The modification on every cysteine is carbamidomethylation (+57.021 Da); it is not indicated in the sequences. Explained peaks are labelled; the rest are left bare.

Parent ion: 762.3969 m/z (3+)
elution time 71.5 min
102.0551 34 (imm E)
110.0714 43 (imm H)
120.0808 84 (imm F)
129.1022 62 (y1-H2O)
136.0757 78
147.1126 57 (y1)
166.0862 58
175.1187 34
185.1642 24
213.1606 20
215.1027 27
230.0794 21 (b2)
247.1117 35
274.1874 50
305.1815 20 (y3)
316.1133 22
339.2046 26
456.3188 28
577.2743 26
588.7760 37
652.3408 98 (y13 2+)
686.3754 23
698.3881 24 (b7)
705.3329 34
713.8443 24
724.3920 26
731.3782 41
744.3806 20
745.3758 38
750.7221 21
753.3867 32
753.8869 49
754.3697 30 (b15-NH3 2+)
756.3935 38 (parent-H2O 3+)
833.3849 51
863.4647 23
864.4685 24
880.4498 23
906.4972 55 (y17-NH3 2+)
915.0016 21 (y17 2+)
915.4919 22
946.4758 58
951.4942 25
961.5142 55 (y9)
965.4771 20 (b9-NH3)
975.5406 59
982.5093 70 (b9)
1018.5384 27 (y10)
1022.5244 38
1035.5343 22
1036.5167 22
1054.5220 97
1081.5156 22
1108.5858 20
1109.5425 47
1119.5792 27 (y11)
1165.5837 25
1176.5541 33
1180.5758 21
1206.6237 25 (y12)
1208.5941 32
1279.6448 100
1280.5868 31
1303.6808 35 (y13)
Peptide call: DNGGIKLFHPSTGEATLIEGTK
ID confidence: good, 90%
Modifications: none | Theoretical neutral mass: 2284.1699 Da | Share of listed intensity explained: 35% | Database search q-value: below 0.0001 | Observed mass: 2284.169 Da

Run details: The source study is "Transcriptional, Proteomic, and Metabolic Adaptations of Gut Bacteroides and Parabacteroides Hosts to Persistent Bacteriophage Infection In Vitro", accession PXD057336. Protease used: trypsin. MS2 spectra: HCD, acquired on Orbitrap Exploris 480.